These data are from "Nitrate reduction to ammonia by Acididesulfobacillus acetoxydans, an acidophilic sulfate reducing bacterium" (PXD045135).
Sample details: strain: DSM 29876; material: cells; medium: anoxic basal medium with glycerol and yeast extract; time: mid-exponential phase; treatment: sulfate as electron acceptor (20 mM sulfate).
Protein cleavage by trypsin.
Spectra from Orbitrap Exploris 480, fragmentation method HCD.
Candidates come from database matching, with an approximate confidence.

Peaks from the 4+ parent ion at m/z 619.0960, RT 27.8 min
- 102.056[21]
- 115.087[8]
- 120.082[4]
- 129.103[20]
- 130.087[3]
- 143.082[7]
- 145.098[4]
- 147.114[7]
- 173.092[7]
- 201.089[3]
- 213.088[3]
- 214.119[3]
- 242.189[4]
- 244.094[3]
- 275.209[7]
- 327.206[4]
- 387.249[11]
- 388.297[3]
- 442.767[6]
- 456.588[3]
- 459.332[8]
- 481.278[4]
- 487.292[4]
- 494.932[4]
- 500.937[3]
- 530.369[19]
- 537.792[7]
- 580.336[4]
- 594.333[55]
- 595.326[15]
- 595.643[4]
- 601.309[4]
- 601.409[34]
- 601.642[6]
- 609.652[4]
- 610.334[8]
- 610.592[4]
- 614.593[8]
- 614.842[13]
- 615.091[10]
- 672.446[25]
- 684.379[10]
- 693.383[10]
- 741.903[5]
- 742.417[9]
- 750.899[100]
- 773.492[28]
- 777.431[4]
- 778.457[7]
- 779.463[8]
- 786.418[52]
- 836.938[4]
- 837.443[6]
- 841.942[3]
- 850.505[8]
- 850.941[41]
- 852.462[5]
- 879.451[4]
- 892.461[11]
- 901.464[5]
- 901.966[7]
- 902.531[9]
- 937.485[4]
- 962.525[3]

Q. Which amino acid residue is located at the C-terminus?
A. Lysine, symbol K.

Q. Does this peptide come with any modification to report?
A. No.

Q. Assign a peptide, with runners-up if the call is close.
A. TAIRRFEEALPTDAETAAAALKK
ID confidence: 0.99

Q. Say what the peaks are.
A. E immonium 102.056; internal-AA-CO 115.087; F immonium 120.082; y(1)-H2O 129.103; y(1)-NH3 130.087; internal-AA 143.082; a(2) 145.098; y(1) 147.114; b(2) 173.092; internal-EA 201.089; internal-AAA 214.119; internal-LK 242.189; y(2) 275.209; internal-AAAL 327.206; y(8)²⁺ 387.249; y(3) 388.297; y(9)-H2O²⁺ 442.767; y(4) 459.332; y(10)²⁺ 487.292; b(13)³⁺ 500.937; y(5) 530.369; b(9)²⁺ 537.792; b(10)²⁺ 594.333; y(12)²⁺ 595.326; b(16)³⁺ 601.309; y(6) 601.409; b(16)³⁺ iso1 601.642; precursor-H2O⁴⁺ 614.593; precursor-NH3⁴⁺ 614.842; precursor-NH3⁴⁺ iso1 615.091; y(7) 672.446; b(12)-H2O²⁺ 684.379; b(12)²⁺ 693.383; b(13)-H2O²⁺ 741.903; b(13)²⁺ 750.899; y(8) 773.492; b(14)²⁺ 786.418; b(15)-H2O²⁺ 841.942; b(15)²⁺ 850.941; b(16)-H2O²⁺ 892.461; b(16)²⁺ 901.464; b(16)²⁺ iso1 901.966; y(9) 902.531

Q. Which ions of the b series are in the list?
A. b2, b9, b10, b12, b13, b14, b15 and b16.

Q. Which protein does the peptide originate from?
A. Small ribosomal subunit protein bS20 (rpsT, A0A8S0W616), residues 30 to 52.